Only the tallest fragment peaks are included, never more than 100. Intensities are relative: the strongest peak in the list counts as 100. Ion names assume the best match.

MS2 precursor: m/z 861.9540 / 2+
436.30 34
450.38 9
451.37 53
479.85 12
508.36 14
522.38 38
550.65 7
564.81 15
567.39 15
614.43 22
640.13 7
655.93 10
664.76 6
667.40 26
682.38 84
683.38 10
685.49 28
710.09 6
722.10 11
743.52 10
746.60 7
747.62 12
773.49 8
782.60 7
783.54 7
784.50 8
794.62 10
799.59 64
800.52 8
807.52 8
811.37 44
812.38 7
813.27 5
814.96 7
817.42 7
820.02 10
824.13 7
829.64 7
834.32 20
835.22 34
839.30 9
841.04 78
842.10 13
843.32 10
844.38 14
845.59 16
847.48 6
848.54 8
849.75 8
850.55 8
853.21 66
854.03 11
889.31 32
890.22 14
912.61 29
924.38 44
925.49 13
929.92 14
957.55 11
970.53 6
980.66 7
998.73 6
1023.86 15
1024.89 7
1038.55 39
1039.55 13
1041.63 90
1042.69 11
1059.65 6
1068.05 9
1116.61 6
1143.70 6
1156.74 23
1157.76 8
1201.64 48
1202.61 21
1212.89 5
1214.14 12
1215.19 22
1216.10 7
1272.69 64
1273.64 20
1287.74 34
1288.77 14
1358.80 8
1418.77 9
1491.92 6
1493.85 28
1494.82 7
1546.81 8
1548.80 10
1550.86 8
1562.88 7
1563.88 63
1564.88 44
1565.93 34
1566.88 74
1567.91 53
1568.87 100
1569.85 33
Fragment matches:
451.37,y1+
522.38,y2+
685.49,y3+
799.59,y4+
912.61,y5+
1041.63,y6+
1156.74,y7+
1287.74,y8+
436.30,b1+
567.39,b2+
682.38,b3+
811.37,b4+
924.38,b5+
1038.55,b6+
1201.64,b7+
1272.69,b8+
667.40,y3-H2O+
782.60,y4-NH3+
853.21,precursor-H2O++
683.38,b3+ isotope
800.52,y4+ isotope
812.38,b4+ isotope
925.49,b5+ isotope
1039.55,b6+ isotope
1042.69,y6+ isotope
1157.76,y7+ isotope
1202.61,b7+ isotope
1273.64,b8+ isotope
1288.77,y8+ isotope
Candidates:
  [TMTpro]-MMDEINYAK[TMTpro] [near certain, 99%]
Formula: C63[13C]14H125N13[15N]4O22S2 | Precursor mass error: -2.5 ppm | Explained intensity: 45% | Backbone bonds with an ion: 8 of 8 | Species: Homo sapiens | Stretches of unproven order: none

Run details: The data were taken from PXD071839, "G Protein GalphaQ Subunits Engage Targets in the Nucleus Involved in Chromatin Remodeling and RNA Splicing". Sample source (organism): Homo sapiens. Sample conditions: strain: HEK293A; material: cells; extract: streptavidin pulldown of biotinylated proteins; multiplexed conditions: Galphaq(Q209L)-TurboID, Galphaq(wild type)-TurboID, TurboID-CaaX control. Cleavage enzyme: trypsin. The instrument in this experiment was Orbitrap Fusion; ions were fragmented by CID. Fragment tolerance: 0.5 m/z.